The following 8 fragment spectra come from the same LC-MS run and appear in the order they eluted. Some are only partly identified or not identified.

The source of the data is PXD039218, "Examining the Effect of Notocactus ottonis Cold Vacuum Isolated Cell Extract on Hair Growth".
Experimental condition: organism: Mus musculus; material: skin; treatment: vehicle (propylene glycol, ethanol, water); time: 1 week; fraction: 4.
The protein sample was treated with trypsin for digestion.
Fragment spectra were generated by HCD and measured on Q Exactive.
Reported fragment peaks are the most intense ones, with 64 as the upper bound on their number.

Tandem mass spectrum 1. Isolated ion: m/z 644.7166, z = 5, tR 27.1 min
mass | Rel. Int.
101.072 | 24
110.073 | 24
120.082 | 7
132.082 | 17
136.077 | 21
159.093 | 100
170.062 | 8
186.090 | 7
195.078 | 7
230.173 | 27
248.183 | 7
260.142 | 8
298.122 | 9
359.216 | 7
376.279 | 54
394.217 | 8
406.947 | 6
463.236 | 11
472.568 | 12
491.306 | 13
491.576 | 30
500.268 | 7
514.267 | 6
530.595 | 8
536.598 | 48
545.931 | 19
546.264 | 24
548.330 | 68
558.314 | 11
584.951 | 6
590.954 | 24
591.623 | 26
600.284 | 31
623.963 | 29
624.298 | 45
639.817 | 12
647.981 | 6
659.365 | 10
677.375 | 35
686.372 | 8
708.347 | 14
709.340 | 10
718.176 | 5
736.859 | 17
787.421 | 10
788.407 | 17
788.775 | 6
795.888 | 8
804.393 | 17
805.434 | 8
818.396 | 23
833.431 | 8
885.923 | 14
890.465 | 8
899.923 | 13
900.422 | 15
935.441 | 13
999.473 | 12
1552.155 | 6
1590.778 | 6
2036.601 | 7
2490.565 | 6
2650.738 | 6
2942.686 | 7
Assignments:
m/z 101.072: Imm-Q
m/z 110.073: Imm-H
m/z 120.082: Imm-F
m/z 136.077: Imm-Y
m/z 159.093: Imm-W
m/z 186.090: int. GQ
m/z 230.173: cleaved tag
m/z 359.216: b1
m/z 376.279: y1
m/z 394.217: y5-H2O 2+
m/z 472.568: b11 3+
m/z 491.306: y2
m/z 491.576: b12 3+
m/z 514.267: b7 2+
m/z 545.931: b13 3+
m/z 546.264: b13 3+ M+1
m/z 548.330: y3
m/z 558.314: b3
m/z 600.284: b14 3+
m/z 623.963: b15 3+
m/z 624.298: b15 3+ M+1
m/z 639.817: b10 2+
m/z 659.365: y4-H2O
m/z 677.375: y4
m/z 686.372: b4
m/z 708.347: b11 2+
m/z 709.340: b18 3+
m/z 736.859: b12 2+
m/z 787.421: y5-H2O
m/z 788.407: y5-NH3
m/z 805.434: y5
m/z 818.396: b13 2+
m/z 890.465: b6
m/z 899.923: b14 2+
m/z 900.422: b14 2+ M+1
m/z 935.441: b15 2+
m/z 999.473: b17 2+
Top candidate: (+229.16)-EAQQFGHGHGHGYYAAGQTWQEGDK(+229.16) via the M+2 peak
Certainty: near certain, 99%
Monoisotopic mass: 3216.5168 Da
Bond coverage: 18 of 24
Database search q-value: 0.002

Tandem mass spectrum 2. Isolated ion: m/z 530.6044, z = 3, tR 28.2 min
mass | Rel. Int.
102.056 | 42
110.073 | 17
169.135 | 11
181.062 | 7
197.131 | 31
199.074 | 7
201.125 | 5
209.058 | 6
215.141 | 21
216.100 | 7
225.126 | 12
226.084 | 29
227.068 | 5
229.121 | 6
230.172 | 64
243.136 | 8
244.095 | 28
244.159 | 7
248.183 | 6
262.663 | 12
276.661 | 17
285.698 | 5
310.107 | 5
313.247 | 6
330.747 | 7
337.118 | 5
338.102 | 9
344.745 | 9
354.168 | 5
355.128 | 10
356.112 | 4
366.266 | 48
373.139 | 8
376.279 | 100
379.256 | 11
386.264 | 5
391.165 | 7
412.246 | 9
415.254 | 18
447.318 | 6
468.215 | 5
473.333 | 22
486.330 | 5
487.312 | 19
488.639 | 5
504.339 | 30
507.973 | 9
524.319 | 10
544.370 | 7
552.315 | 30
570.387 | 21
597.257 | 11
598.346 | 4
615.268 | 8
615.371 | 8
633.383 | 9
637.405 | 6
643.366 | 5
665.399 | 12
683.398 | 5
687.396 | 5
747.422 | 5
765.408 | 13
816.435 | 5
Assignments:
m/z 102.056: a1
m/z 215.141: a2
m/z 225.126: b2-H2O
m/z 230.172: cleaved tag
m/z 243.136: b2
m/z 244.159: y2-NH3 2+
m/z 354.168: b3-H2O
m/z 355.128: int. ENE-H2O
m/z 373.139: int. ENE
m/z 376.279: y1
m/z 468.215: b4-H2O
m/z 486.330: y2-H2O
m/z 487.312: y2-NH3
m/z 504.339: y2
m/z 597.257: b5-H2O
m/z 615.268: b5
m/z 615.371: y3-H2O
m/z 633.383: y3
m/z 747.422: y4
Top candidate: ELENEVENEQK(+229.16)
Certainty: near certain, 99%
Monoisotopic mass: 1588.7783 Da
Bond coverage: 6 of 10
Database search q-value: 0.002

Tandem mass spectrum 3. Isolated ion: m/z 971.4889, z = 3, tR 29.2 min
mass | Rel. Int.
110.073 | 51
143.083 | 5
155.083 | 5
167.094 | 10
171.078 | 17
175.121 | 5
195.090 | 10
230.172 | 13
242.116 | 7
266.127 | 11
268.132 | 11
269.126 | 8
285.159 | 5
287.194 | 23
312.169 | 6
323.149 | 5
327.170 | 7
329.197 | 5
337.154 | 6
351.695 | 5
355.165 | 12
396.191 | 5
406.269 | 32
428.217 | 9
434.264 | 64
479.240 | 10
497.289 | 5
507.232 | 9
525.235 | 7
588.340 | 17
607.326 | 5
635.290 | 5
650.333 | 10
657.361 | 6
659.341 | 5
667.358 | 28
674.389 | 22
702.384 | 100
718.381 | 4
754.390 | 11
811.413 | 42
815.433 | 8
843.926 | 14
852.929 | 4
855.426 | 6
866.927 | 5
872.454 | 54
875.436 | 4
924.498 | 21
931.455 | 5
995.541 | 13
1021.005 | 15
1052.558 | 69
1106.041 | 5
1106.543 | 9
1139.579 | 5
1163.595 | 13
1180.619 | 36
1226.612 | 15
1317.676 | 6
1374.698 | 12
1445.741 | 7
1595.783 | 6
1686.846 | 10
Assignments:
m/z 110.073: Imm-H
m/z 143.083: int. AA
m/z 155.083: int. PG
m/z 167.094: int. GH-CO
m/z 171.078: int. P(+15.99)G
m/z 175.121: y1
m/z 195.090: int. GH
m/z 230.172: cleaved tag
m/z 242.116: int. P(+15.99)GA
m/z 266.127: int. HQ
m/z 268.132: int. P(+15.99)GP
m/z 269.126: int. PGN
m/z 287.194: b1
m/z 312.169: y3-NH3
m/z 323.149: int. GHQ
m/z 329.197: y3
m/z 355.165: int. PP(+15.99)GS
m/z 396.191: int. P(+15.99)GPAG
m/z 406.269: a2
m/z 434.264: b2
m/z 497.289: y5
m/z 507.232: int. P(+15.99)GAAGH
m/z 525.235: int. P(+15.99)GPP(+15.99)GS
m/z 588.340: b4
m/z 650.333: y7-NH3
m/z 659.341: y14 2+
m/z 667.358: y7
m/z 674.389: a5
m/z 702.384: b5
m/z 754.390: y8
m/z 811.413: y9
m/z 815.433: b6
m/z 843.926: y19 2+
m/z 855.426: b7-NH3
m/z 866.927: b17 2+
m/z 872.454: b7
m/z 924.498: y10
m/z 995.541: y11
m/z 1021.005: y23 2+
m/z 1052.558: y12
m/z 1106.041: y25 2+
m/z 1106.543: y25 2+ M+1
m/z 1139.579: b10
m/z 1163.595: y13-NH3
m/z 1180.619: y13
m/z 1226.612: b11
m/z 1317.676: y14
m/z 1374.698: y15
m/z 1445.741: y16
m/z 1595.783: b16
m/z 1686.846: y19
Top candidate: (+229.16)-GFPGNP(+15.99)GPP(+15.99)GSP(+15.99)GAAGHQGAIGSP(+15.99)GPAGPR
Certainty: likely, 70%

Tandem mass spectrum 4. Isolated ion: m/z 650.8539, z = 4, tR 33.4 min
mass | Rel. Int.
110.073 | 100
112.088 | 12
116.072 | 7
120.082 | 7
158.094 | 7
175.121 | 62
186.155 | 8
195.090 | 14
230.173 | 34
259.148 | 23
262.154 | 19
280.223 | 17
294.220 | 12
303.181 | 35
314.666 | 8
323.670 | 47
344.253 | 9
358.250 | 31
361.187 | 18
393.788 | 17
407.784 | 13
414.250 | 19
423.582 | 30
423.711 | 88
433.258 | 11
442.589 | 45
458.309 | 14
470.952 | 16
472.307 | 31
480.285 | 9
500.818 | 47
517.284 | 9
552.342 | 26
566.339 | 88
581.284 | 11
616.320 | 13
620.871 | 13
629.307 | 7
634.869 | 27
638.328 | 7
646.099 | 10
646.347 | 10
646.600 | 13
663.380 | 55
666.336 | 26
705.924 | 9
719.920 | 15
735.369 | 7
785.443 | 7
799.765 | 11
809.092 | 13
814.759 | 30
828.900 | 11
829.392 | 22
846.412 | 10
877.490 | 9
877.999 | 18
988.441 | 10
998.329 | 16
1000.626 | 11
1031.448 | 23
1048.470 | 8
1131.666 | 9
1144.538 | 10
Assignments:
m/z 110.073: Imm-H
m/z 112.088: Imm-R-NH3
m/z 158.094: y1-NH3
m/z 175.121: y1
m/z 195.090: int. HG
m/z 230.173: cleaved tag
m/z 259.148: y4 2+
m/z 294.220: b1 2+
m/z 314.666: y5-H2O 2+
m/z 323.670: y5 2+
m/z 358.250: b2 2+
m/z 361.187: y3
m/z 407.784: b3 2+
m/z 423.582: b7 3+
m/z 423.711: y7 2+
m/z 442.589: b8 3+
m/z 472.307: b4 2+
m/z 480.285: b9 3+
m/z 500.818: b5 2+
m/z 517.284: y4
m/z 566.339: b6 2+
m/z 581.284: y10 2+
m/z 629.307: y5-NH3
m/z 634.869: b7 2+
m/z 646.099: parent-H2O 4+
m/z 646.347: parent-NH3 4+
m/z 646.600: parent-NH3 4+ M+1
m/z 663.380: b8 2+
m/z 666.336: y12 2+
m/z 719.920: b9 2+
m/z 809.092: b18 3+
m/z 828.900: y15 2+
m/z 829.392: y7-NH3
m/z 846.412: y7
m/z 877.490: b12 2+
m/z 877.999: b12 2+ M+1
m/z 1000.626: b5
m/z 1031.448: y9-NH3
m/z 1048.470: y9
m/z 1131.666: b6
m/z 1144.538: y10-NH3
Top candidate: (+229.16)-K(+229.16)QVEGMHGLISDAEERGER via the M+1 peak
Certainty: near certain, 99%
Monoisotopic mass: 2598.3590 Da
Bond coverage: 15 of 18
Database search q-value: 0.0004

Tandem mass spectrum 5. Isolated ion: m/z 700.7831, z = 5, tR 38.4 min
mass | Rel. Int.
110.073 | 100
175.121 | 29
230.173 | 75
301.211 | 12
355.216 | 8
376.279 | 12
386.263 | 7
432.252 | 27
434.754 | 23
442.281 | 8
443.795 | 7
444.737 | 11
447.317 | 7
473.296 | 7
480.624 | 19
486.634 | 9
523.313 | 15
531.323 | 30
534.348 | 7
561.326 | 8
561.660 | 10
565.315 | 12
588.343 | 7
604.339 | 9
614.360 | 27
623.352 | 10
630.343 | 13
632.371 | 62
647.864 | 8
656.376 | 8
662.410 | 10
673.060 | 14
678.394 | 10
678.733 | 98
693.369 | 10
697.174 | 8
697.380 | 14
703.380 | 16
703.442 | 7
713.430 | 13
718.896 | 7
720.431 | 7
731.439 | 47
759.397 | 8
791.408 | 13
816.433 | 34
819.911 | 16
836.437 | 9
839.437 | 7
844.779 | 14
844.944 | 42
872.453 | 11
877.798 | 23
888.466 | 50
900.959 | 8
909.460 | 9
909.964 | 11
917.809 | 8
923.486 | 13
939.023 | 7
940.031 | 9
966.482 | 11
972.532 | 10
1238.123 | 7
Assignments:
m/z 110.073: Imm-H
m/z 175.121: y1
m/z 230.173: cleaved tag
m/z 301.211: b1
m/z 432.252: b2
m/z 434.754: b6 2+
m/z 442.281: b8 3+
m/z 444.737: y7 2+
m/z 473.296: int. K(+229.16)D
m/z 480.624: b9 3+
m/z 523.313: b10 3+
m/z 531.323: b3
m/z 561.326: b11 3+
m/z 561.660: b11 3+ M+1
m/z 565.315: y4
m/z 604.339: b12 3+
m/z 614.360: b4-H2O
m/z 623.352: b13 3+
m/z 632.371: b4
m/z 697.174: parent-NH3 5+
m/z 697.380: parent-NH3 5+ M+1
m/z 703.380: y9 2+
m/z 703.442: a5
m/z 713.430: b5-H2O
m/z 720.431: b9 2+
m/z 731.439: b5
m/z 759.397: y10-NH3 2+
m/z 791.408: y6
m/z 816.433: y11 2+
m/z 836.437: y12-NH3 2+
m/z 844.779: y17 3+
m/z 844.944: y12 2+
m/z 877.798: y18 3+
m/z 888.466: y7
m/z 900.959: y13-NH3 2+
m/z 909.460: y13 2+
m/z 909.964: y13 2+ M+1
m/z 923.486: y19 3+
m/z 966.482: y14 2+
Top candidate: (+229.16)-AMVTVHVK(+229.16)DQNEGPEC(+57.02)K(+229.16)PPEQYVR via the M+1 peak
Certainty: near certain, 98%
Monoisotopic mass: 3497.8368 Da
Bond coverage: 18 of 23
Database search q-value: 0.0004

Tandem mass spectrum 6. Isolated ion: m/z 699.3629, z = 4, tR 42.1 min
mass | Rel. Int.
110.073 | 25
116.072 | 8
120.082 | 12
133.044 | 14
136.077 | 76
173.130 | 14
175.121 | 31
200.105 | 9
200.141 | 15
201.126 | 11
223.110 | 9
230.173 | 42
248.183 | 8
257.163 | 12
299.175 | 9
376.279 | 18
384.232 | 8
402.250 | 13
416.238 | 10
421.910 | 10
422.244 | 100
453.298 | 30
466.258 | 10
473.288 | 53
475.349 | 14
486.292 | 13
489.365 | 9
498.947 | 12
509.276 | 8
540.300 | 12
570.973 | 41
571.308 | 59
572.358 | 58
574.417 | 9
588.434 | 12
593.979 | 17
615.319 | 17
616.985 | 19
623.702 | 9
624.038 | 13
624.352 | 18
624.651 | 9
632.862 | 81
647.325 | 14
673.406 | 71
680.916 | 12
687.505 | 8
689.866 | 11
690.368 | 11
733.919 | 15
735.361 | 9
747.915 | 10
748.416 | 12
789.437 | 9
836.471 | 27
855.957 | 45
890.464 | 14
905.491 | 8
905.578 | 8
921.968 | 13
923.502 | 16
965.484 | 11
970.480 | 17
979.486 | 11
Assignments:
m/z 133.044: Imm-C(cam)
m/z 136.077: Imm-Y
m/z 173.130: int. VT-CO
m/z 175.121: y1
m/z 200.105: int. AQ
m/z 201.126: int. VT
m/z 230.173: cleaved tag
m/z 257.163: y2-NH3
m/z 299.175: int. VAQ
m/z 402.250: y3
m/z 422.244: b6 3+
m/z 473.288: y4
m/z 498.947: b8 3+
m/z 570.973: b10 3+
m/z 571.308: b10 3+ M+1
m/z 572.358: y5
m/z 624.352: b6-NH3 2+
m/z 632.862: b6 2+
m/z 673.406: y6
m/z 689.866: b7-NH3 2+
m/z 690.368: b7-NH3 2+ M+1
m/z 747.915: b8 2+
m/z 748.416: b8 2+ M+1
m/z 789.437: b9-H2O 2+
m/z 836.471: y7
m/z 855.957: b10 2+
m/z 905.491: y8-H2O
m/z 923.502: y8
m/z 970.480: b12-H2O 2+
m/z 979.486: b12 2+
Top candidate: (+229.16)-RNEK(+229.16)YDMVTDC(+57.02)SYTVAQVR via the M+1 peak
Certainty: near certain, 99%
Monoisotopic mass: 2792.3991 Da
Bond coverage: 10 of 18
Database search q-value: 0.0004

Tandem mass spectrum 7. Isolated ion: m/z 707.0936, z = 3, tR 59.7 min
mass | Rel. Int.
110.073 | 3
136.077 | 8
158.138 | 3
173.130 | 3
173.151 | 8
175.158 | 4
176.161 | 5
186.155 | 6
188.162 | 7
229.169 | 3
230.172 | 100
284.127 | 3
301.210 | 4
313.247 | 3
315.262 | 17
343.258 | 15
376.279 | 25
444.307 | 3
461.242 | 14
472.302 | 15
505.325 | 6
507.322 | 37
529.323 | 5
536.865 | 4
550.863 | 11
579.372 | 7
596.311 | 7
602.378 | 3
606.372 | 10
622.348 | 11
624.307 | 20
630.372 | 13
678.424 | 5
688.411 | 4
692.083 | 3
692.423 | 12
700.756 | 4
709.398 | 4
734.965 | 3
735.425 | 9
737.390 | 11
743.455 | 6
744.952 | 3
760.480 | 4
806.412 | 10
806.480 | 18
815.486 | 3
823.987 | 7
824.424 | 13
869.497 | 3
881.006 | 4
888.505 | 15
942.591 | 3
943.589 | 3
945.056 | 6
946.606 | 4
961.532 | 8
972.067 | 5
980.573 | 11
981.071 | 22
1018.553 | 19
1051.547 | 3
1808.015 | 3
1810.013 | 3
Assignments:
m/z 230.172: cleaved tag
m/z 284.127: int. GPE
m/z 315.262: a1
m/z 343.258: b1
m/z 376.279: y1
m/z 444.307: a2
m/z 472.302: b2
m/z 507.322: y2
m/z 529.323: b3
m/z 550.863: b6 2+
m/z 579.372: b7 2+
m/z 602.378: a4
m/z 622.348: y3
m/z 630.372: b4
m/z 688.411: y8 2+
m/z 692.423: b9 2+
m/z 700.756: parent-H2O 3+
m/z 743.455: b5
m/z 744.952: y9 2+
m/z 806.480: b11 2+
m/z 823.987: y11 2+
m/z 888.505: y12 2+
m/z 961.532: y6
m/z 1018.553: y7
Top candidate: (+229.16)-IEGTLK(+229.16)GPEIDMK(+229.16) via the M+1 peak
Certainty: near certain, 99%
Monoisotopic mass: 2117.2375 Da
Bond coverage: 11 of 12
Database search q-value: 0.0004

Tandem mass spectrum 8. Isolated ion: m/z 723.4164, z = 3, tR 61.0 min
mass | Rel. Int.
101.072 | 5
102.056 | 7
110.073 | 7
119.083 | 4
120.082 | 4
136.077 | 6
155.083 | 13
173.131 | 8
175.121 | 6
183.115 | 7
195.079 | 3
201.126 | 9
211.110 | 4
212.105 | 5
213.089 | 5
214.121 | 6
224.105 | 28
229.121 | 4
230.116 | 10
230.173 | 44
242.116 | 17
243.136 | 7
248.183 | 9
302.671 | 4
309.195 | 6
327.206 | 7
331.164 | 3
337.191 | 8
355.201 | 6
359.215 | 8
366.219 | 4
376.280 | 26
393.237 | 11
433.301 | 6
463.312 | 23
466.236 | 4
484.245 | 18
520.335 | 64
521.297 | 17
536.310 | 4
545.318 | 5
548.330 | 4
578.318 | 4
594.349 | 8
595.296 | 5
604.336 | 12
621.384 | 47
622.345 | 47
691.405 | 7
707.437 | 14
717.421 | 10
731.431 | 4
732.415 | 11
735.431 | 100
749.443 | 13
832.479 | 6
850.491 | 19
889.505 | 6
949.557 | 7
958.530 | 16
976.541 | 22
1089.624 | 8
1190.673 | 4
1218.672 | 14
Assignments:
m/z 101.072: Imm-Q
m/z 102.056: Imm-E
m/z 136.077: Imm-Y
m/z 155.083: int. PG
m/z 173.131: int. SL-CO
m/z 183.115: int. SL-H2O
m/z 201.126: int. SL
m/z 211.110: int. EV-H2O
m/z 212.105: int. QT-H2O
m/z 224.105: int. PGS-H2O
m/z 229.121: int. EV
m/z 230.116: int. QT
m/z 230.173: cleaved tag
m/z 242.116: int. PGS
m/z 243.136: int. LE
m/z 331.164: int. TQT
m/z 355.201: int. LPGS
m/z 366.219: y5-H2O 2+
m/z 376.280: y1
m/z 393.237: b1
m/z 463.312: y2
m/z 484.245: int. PGSLE
m/z 520.335: y3
m/z 521.297: b2
m/z 594.349: a3
m/z 604.336: b3-H2O
m/z 621.384: y4
m/z 622.345: b3
m/z 707.437: a4
m/z 717.421: b4-H2O
m/z 731.431: y5-H2O
m/z 732.415: y5-NH3
m/z 735.431: b4
m/z 749.443: y5
m/z 832.479: b5
m/z 850.491: y6
m/z 889.505: b6
m/z 949.557: y7
m/z 958.530: b7-H2O
m/z 976.541: b7
m/z 1089.624: b8
m/z 1190.673: a9
m/z 1218.672: b9
Top candidate: (+229.16)-YQTLPGSLEVTQTGSK(+229.16) via the M+1 peak
Certainty: near certain, 99%
Monoisotopic mass: 2166.1938 Da
Bond coverage: 15 of 15
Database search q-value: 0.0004